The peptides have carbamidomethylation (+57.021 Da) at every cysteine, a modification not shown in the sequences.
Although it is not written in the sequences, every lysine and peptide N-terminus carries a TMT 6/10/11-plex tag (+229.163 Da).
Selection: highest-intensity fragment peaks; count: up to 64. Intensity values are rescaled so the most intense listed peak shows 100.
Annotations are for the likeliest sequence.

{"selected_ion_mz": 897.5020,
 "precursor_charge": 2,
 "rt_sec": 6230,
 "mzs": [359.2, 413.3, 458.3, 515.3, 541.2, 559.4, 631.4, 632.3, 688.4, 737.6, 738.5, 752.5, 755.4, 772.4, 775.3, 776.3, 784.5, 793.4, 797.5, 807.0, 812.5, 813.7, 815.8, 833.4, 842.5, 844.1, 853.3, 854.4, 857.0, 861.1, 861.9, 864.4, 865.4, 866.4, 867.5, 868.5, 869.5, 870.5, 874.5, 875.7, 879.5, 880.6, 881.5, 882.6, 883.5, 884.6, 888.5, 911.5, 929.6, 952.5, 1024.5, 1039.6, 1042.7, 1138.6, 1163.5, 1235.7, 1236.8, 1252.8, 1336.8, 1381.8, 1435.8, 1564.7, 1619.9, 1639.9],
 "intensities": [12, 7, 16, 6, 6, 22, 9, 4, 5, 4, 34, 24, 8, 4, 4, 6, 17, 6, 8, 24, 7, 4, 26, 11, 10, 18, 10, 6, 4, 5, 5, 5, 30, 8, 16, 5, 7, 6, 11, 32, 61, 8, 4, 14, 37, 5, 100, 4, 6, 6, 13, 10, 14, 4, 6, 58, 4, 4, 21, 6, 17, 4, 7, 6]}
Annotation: 413.3 (y3 +THR), 752.5 (y6 +PIE), 865.4 (y7 +I), 952.5 (y8 +S), 1039.6 (y9 +S), 1138.6 (y10 +V), 1235.7 (y11 +P), 1336.8 (y12 +T), 1435.8 (y13 +V), 359.2 (b1 +E), 458.3 (b2 +V), 559.4 (b3 +T), 755.4 (b5 +PV), 842.5 (b6 +S), 929.6 (b7 +S), 1042.7 (b8 +I), 1252.8 (b10 +PI), 1381.8 (b11 +E), 1619.9 (b13 +TH), 541.2 (b3-H2O), 737.6 (b5-H2O), 911.5 (b7-H2O), 1024.5 (b8-H2O), 888.5 (precursor-H2O^2), 866.4 (y7 M+1), 1236.8 (y11 M+1)
Peptide call: EVTPVSSIPIETHR
Certainty: 99%
Molecular formula: C76[13C]4H133N20[15N]O25
Calculated mass: 1792.9886 Da
Mass error: +0.5 ppm
Explained intensity: 48%
Precursor neutral mass: 1792.989 Da
Order taken from the database: P9-I10, T12-H13

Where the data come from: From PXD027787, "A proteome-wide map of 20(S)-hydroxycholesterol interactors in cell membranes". Source species: Mus musculus. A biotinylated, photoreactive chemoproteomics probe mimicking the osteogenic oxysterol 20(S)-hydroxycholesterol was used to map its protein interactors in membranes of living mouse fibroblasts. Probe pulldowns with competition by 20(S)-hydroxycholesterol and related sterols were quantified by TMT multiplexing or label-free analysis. Biotinylated probe pulldowns from NIH3T3 cell lysates; on-bead reduction, alkylation and trypsin digestion; C18 stage-tip desalting; TMT6/TMT10 labelling or label-free; Orbitrap Eclipse with real-time search and Q Exactive HF. The sample: strain: NIH3T3; material: cell lysate; extract: biotinylated 20(S)-hydroxycholesterol probe pulldown; method: TMT6plex labelling, real-time search. Digest: trypsin. How were the ions fragmented? By CID. Expect fragment mass errors of up to 0.5 m/z.